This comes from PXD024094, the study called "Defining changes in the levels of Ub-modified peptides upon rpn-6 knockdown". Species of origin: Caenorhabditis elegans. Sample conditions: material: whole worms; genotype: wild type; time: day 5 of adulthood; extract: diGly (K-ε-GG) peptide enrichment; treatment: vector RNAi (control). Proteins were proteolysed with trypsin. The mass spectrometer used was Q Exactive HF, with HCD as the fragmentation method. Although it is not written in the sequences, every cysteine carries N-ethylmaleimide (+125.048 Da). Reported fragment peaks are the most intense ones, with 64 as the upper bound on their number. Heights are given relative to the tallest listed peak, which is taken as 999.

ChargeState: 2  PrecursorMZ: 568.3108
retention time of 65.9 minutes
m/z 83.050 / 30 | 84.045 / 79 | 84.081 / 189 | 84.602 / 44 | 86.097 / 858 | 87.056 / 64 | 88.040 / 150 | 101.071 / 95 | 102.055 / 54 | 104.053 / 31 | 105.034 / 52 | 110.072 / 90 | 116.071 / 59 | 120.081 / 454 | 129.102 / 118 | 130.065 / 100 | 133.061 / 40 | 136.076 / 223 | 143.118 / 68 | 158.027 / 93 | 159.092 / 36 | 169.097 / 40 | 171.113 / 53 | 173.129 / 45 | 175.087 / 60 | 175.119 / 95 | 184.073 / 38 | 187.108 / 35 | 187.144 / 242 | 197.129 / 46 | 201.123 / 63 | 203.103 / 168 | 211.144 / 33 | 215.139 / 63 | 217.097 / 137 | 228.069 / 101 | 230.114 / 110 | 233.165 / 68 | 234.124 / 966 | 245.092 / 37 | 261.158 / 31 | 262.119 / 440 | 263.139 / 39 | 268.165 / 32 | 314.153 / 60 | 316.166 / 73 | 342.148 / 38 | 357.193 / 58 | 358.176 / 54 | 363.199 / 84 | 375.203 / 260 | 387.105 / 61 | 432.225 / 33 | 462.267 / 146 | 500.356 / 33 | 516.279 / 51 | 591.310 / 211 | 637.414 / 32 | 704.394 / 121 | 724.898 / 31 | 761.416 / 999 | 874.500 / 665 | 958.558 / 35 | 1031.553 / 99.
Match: NFLGLEVSTR (secure)
Mods: none; Intensity explained: 66%; Bond coverage: 7 of 9; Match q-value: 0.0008; Observed mass: 1134.607 Da; Cleavage: one end was not made by the enzyme; Order taken from the database: N1-F2, S8-T9
Peak labels:
ion	m/z
y7	761.416
a2	234.124
L/I immonium	86.097
y8	874.500
F immonium	120.081
b2	262.119
b3	375.203
y5	591.310
y4	462.267
y6	704.394
y1	175.119
y3	363.199
E-18 immonium	84.045
internal LG-28	143.118
internal FL-28	233.165
a1	87.056
b3-18	357.193
b3-17	358.176
E immonium	102.055
internal LG	171.113
internal VS-18	169.097
b2-17	245.092
internal VS	187.108
b4	432.225
internal FL	261.158